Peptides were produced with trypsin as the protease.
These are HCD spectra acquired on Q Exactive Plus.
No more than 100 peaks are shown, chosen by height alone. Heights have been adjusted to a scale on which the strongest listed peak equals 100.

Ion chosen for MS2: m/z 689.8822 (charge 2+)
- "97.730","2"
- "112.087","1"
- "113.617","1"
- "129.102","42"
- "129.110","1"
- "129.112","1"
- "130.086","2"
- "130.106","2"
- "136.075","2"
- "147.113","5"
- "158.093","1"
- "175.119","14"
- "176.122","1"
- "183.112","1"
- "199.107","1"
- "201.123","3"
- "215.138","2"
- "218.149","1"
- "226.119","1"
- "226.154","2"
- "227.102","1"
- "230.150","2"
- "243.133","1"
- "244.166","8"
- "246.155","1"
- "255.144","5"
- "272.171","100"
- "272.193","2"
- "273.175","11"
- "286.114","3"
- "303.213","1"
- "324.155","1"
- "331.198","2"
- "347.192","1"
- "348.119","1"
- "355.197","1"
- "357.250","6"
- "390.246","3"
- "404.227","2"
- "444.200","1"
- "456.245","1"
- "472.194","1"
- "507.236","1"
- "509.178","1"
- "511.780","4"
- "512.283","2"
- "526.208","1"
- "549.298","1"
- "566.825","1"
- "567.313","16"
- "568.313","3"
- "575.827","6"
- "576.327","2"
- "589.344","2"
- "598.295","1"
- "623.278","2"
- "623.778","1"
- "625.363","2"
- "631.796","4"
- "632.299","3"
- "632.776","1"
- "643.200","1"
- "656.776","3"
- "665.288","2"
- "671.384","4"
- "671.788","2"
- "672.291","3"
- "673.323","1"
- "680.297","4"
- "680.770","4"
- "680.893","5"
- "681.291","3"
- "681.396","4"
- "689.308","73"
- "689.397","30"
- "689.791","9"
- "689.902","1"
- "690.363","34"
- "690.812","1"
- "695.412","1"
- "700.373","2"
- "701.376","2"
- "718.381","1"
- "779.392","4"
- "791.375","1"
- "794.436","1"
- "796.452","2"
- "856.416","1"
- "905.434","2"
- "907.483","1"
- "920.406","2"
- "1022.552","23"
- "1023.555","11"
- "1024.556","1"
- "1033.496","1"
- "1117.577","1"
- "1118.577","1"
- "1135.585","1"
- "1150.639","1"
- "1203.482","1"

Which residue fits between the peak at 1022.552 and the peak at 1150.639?
Spacing 128.087 -> lysine (K), residue mass 128.095.

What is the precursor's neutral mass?
The m/z less the proton mass (1.00728), all multiplied by 2, is 1377.750 Da.

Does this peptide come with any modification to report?
Modifications to report: none.

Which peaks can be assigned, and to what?
147.113 y1, 244.166 y2, 567.313 y5, 695.412 y6, 796.452 y7, 1022.552 y9, 511.780 y9^2, 1150.639 y10, 575.827 y10^2, 625.363 y11^2, 129.102 y1-H2O, 130.086 y1-NH3, 226.154 y2-H2O, 355.197 y3-H2O, 549.298 y5-H2O, 907.483 y8-H2O, 566.825 y10-H2O^2, 794.436 b7-H2O, 201.123 a2, 324.155 internal PPE, 456.245 internal KPET, 512.283 y9^2 13C, 568.313 y5 13C, 576.327 y10^2 13C, 1023.555 y9 13C, 1024.556 y9 13C2

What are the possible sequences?
EVKPETKPPEPK, probability 0.99

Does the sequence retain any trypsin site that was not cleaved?
The peptide contains none.

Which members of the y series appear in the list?
y1, y2, y5, y6, y7, y9, y10 and y11.